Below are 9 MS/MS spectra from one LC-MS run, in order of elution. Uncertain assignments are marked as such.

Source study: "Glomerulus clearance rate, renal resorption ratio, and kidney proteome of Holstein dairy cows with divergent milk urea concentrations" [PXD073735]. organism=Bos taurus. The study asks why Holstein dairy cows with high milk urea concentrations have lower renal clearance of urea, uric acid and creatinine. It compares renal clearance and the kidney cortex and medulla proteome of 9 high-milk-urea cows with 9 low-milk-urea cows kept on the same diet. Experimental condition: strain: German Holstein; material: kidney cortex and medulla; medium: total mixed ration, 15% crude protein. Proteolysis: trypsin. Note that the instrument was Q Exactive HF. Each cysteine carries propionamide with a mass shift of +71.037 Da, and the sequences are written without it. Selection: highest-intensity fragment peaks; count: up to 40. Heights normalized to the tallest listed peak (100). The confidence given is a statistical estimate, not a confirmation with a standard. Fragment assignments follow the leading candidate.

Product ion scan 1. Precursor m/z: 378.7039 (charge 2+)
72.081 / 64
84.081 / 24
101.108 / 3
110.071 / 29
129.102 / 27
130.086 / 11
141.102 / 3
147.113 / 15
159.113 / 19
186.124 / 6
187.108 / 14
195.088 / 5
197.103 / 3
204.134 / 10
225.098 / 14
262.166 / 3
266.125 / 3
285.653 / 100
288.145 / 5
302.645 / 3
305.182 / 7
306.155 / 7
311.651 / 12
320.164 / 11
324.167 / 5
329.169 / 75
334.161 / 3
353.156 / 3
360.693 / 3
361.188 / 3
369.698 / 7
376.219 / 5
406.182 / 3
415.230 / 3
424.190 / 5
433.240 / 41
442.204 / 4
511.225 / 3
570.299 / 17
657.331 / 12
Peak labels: 110.071 -> immonium H, 129.102 -> y1-H2O, 84.081 -> immonium K-NH3, 147.113 -> y1, 187.108 -> y2-NH3, 130.086 -> y1-NH3, 204.134 -> y2, 369.698 -> precursor-H2O²⁺, 186.124 -> y2-H2O, 324.167 -> y3-NH3, 101.108 -> a1
Hits: {"KASEHGK": "long shot, 25%", "HLGSSAGK": "long shot, 10%", "other": "likely, 65%"}
Another sequence also explains some of the peaks.

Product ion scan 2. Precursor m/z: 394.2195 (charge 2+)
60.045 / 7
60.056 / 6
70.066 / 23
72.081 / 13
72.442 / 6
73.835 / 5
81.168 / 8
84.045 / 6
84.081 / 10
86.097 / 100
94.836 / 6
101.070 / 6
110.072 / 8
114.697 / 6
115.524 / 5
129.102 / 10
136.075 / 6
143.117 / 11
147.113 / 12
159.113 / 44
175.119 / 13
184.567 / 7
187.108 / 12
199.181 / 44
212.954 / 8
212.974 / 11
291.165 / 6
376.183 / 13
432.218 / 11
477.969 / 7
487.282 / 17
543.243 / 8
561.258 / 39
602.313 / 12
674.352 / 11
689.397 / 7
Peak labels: no assignments
Hits: unidentified

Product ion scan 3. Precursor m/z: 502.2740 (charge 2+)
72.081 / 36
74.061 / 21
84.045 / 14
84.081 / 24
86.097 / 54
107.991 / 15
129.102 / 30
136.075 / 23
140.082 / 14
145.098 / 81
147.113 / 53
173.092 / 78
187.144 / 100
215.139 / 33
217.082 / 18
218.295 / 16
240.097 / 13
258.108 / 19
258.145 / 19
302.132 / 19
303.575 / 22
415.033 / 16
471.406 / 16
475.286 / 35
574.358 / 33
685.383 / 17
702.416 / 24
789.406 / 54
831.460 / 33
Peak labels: no assignments
Hits: not identified

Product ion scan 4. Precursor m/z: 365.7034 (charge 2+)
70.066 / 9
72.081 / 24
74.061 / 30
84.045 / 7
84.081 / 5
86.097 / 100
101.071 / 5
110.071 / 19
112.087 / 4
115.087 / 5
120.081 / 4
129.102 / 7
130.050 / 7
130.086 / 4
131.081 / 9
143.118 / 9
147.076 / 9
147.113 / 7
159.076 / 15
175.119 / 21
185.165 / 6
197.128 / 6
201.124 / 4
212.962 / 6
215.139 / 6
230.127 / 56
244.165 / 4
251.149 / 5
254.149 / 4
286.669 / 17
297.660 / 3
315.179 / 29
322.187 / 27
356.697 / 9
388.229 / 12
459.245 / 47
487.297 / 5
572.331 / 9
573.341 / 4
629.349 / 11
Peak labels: no assignments
Hits: unassigned

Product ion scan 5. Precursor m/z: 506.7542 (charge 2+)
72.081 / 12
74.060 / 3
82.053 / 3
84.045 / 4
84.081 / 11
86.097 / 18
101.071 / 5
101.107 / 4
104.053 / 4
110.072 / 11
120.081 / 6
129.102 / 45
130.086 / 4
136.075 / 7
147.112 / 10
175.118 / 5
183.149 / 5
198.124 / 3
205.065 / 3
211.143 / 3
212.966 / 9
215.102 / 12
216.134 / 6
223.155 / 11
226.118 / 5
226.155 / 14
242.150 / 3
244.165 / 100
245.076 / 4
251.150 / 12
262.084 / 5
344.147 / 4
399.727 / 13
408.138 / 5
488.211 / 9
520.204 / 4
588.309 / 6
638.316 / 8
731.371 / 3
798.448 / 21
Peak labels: no assignments
Hits: unknown

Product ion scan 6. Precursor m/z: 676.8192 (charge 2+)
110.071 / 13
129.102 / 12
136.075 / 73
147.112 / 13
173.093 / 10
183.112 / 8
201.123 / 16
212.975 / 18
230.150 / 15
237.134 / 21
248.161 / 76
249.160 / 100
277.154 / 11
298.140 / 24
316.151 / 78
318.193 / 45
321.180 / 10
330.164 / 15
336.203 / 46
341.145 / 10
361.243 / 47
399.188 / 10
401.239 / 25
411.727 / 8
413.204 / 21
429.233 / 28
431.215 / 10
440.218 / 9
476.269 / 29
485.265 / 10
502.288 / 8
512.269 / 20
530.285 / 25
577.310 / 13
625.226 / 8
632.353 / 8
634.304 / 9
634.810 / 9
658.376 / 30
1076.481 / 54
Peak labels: no assignments
Hits: not identified

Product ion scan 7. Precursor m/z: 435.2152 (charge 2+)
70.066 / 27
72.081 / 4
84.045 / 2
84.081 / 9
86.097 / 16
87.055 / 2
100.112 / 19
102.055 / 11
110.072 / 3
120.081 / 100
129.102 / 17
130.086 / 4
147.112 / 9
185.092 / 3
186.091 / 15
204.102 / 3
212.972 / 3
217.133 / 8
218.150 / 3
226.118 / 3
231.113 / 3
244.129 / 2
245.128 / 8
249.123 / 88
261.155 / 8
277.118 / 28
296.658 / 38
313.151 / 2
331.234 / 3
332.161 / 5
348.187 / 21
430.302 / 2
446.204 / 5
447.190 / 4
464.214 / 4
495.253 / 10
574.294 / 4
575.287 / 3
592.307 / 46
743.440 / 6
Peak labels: no assignments
Hits: no reliable match

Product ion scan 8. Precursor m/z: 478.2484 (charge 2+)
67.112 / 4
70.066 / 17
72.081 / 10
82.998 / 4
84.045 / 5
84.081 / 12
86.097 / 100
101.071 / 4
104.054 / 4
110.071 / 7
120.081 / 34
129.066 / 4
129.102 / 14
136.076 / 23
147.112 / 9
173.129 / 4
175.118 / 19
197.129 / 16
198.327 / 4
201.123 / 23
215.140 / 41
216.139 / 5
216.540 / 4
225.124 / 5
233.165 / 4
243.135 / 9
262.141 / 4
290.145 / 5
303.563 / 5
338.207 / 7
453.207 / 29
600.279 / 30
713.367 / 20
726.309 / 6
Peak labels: 86.097 -> immonium L/I, 215.140 -> a2, 120.081 -> immonium F, 600.279 -> y4, 453.207 -> y3, 136.076 -> immonium Y, 713.367 -> y5, 175.118 -> y1, 243.135 -> b2, 338.207 -> b3-H2O, 225.124 -> b2-H2O, 290.145 -> y2, 84.045 -> immonium E-H2O
Hits: {"EILFYDR": "very likely, 90%"}

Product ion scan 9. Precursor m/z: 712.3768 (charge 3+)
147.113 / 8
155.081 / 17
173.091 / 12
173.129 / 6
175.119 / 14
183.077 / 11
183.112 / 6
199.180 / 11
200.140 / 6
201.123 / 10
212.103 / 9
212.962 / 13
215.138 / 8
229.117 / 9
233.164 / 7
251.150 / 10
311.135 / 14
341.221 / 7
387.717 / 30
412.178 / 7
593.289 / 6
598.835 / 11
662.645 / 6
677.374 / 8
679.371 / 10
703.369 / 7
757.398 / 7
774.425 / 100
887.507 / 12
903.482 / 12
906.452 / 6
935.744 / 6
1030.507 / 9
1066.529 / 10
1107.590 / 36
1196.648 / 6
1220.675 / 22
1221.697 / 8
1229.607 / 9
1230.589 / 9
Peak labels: no assignments
Hits: unassigned
A peptide near this m/z would explain some peaks: EAQTSFLHLGYLPNQLFR (3+), giving 175.119 -> y1, 677.374 -> y5, 774.425 -> y6, 887.507 -> y7, 1107.590 -> y9, 1220.675 -> y10